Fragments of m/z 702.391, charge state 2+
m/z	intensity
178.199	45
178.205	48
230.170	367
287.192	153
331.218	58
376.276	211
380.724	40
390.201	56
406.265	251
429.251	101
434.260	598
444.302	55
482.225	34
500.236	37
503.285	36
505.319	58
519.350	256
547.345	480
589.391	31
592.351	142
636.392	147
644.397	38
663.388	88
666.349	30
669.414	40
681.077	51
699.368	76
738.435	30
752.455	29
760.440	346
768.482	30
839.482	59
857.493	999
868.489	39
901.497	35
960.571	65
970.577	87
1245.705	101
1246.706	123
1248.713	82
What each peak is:
m/z 230.170: cleaved tag
m/z 376.276: y(1)
m/z 390.201: b(1)
m/z 503.285: b(2)
m/z 666.349: b(3)
m/z 738.435: y(4)
m/z 901.497: y(5)
Peptide call: [TMT6plex]-C[Carbamidomethyl]IYFNTK[TMT6plex]
P(correct): 90%
Mods: a TMT 6/10/11-plex tag on the N-terminus, carbamidomethylation on C1 and a TMT 6/10/11-plex tag on K7 | Molecular formula: C59[13C]8H104N12[15N]2O16S | Explained intensity: 14% | Backbone bonds with an ion: 4 of 6 | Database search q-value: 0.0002 | From protein: Flavin-containing monooxygenase 1 (Fmo1, P50285) | Location: 103-109 | Protein's organism: Mus musculus | Stretches of unproven order: F4-T6
Probable co-eluting peptide: [TMT6plex]-GFLPPASEK[TMT6plex] (2+, m/z 702.42): b(2) 434.260, y(2) 505.319, b(3) 547.345, y(3) 592.351, b(4) 644.397, y(4) 663.388, y(5) 760.440, y(6) 857.493, y(7) 970.577

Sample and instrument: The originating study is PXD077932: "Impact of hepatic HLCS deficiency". The sample was obtained from Mus musculus. The sample: run type: fraction series; material: liver; genotype: Hlcs floxed; time: 24 h fasted; tmt mix: eGFP-injected control and iCre-injected Hlcs liver knockout; fraction: 11. The proteins were cleaved with trypsin. Instrument: Orbitrap Fusion Lumos, HCD.